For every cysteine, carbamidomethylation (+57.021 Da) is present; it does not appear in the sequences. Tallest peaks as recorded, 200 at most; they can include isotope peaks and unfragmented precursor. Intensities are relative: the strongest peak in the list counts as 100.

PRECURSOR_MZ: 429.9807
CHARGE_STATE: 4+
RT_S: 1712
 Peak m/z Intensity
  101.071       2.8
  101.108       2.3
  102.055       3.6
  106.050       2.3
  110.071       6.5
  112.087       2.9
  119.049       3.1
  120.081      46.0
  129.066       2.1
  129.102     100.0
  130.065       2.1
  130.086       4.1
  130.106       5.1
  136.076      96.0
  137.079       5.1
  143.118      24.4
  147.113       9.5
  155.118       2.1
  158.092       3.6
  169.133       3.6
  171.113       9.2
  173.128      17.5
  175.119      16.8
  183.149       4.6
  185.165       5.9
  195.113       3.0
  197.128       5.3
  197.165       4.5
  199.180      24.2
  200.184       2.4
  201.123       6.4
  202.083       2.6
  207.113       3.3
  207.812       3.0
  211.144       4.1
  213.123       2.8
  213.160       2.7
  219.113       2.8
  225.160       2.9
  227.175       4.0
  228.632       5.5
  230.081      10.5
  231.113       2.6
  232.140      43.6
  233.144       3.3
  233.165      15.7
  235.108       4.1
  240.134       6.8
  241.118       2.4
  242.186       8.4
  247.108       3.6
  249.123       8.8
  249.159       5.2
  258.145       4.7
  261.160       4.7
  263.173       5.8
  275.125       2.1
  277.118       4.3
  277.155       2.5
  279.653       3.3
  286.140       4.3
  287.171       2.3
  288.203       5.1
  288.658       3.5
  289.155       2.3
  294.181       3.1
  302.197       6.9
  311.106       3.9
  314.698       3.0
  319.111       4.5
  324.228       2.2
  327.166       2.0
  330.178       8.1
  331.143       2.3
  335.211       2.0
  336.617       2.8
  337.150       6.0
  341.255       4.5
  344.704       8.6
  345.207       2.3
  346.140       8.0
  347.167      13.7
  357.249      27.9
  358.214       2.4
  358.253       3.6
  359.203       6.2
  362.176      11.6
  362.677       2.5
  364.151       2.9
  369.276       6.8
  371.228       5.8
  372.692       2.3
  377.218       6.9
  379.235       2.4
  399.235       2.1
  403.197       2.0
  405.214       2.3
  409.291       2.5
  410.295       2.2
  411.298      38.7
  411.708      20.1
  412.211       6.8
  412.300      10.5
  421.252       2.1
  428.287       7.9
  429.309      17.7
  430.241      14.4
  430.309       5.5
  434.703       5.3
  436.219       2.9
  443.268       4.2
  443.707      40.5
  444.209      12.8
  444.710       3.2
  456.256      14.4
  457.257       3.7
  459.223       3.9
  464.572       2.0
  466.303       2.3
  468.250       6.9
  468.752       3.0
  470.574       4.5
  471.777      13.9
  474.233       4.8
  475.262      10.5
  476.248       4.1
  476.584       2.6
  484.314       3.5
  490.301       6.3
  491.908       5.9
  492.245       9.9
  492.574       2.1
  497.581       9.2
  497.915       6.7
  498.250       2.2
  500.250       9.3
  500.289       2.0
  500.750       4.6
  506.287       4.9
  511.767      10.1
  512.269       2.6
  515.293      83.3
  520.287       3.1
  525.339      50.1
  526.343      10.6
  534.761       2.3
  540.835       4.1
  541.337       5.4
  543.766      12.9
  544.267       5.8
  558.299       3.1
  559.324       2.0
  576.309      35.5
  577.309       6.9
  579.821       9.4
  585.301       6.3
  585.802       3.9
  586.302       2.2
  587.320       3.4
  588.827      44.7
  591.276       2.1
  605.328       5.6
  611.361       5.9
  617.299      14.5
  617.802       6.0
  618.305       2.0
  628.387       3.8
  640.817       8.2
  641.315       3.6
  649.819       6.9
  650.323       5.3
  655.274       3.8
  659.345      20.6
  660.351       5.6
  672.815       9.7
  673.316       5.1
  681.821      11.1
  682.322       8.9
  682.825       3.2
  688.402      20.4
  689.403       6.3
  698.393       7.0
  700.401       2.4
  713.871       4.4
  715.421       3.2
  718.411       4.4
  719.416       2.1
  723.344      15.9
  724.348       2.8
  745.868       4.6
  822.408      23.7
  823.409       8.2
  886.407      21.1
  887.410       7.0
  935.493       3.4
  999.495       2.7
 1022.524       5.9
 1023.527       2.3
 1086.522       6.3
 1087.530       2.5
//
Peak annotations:
  175.119 y1 +R
  232.140 y2 +G
  347.167 y3 +D
  475.262 y4 +K
  576.309 y5 +T
  288.658 y5^2
  723.344 y6 +M[+15.9949]
  362.176 y6^2
  886.407 y7 +Y
  443.707 y7^2
  999.495 y8 +I
  500.250 y8^2
  1086.522 y9 +S
  543.766 y9^2
  617.299 y10^2 +F
  681.821 y11^2 +E
  745.868 y12^2 +K
  497.581 y12^3
  227.175 b2 +LI
  484.314 b4 +KE
  718.411 b6 +FS
  158.092 y1-NH3
  558.299 y5-H2O
  279.653 y5-H2O^2
  659.345 y6-CH4SO
  330.178 y6-CH4SO^2
  822.408 y7-CH4SO
  411.708 y7-CH4SO^2
  434.703 y7-H2O^2
  935.493 y8-CH4SO
  468.250 y8-CH4SO^2
  1022.524 y9-CH4SO
  511.767 y9-CH4SO^2
  534.761 y9-H2O^2
  585.301 y10-CH4SO^2
  649.819 y11-CH4SO^2
  672.815 y11-H2O^2
  713.871 y12-CH4SO^2
  169.133 b3-H2O^2
  466.303 b4-H2O
  700.401 b6-H2O
  199.180 a2
  346.140 internal-EFS-H2O
  364.151 internal-EFS
  371.228 internal-IKE
  405.214 internal-KEF
  492.245 internal-KEFS
  101.108 immonium K
  102.055 immonium E
  112.087 immonium R-NH3
  120.081 immonium F
  136.076 immonium Y
  137.079 immonium Y 13C
  200.184 a2 13C
  233.144 y2 13C
  362.677 y6^2 13C
  412.211 y7-CH4SO^2 13C
  444.209 y7^2 13C
  444.710 y7^2 13C2
  468.752 y8-CH4SO^2 13C
  497.915 y12^3 13C
  498.250 y12^3 13C2
  500.750 y8^2 13C
  512.269 y9-CH4SO^2 13C
  544.267 y9^2 13C
  577.309 y5 13C
  585.802 y10-CH4SO^2 13C
  586.302 y10-CH4SO^2 13C2
  617.802 y10^2 13C
  618.305 y10^2 13C2
  650.323 y11-CH4SO^2 13C
  660.351 y6-CH4SO 13C
  673.316 y11-H2O^2 13C
  682.322 y11^2 13C
  682.825 y11^2 13C2
  719.416 b6 13C
  724.348 y6 13C
  823.409 y7-CH4SO 13C
  887.410 y7 13C
  1023.527 y9-CH4SO 13C
  1087.530 y9 13C
Best hit: LIKEFSIYM[+15.9949]TKDGR 0.99
Chemical formula: C77H125N19O23S; Share of listed intensity explained: 45%; Cleavages seen: 12 of 13; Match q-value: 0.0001; Source protein: Aspartate aminotransferase, mitochondrial (GOT2, P00505); Organism: Homo sapiens; Measured neutral mass: 1715.894 Da; Order taken from the database: none

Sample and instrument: Species: Homo sapiens. Tissue homogenized, TCA precipitated, reduced/alkylated, Lys-C/trypsin in-solution digest, C18 SepPak desalting, high-pH reversed-phase prefractionation into 12 fractions; nano-LC C18 1 h gradient, Q Exactive HF, positive ESI, data-dependent Top12 HCD. Sample details: material: right atrium biopsy; clinical group: mitral valve regurgitation; fraction: 6. The peptides come from proteins digested with trypsin. Precursor fragmentation: HCD.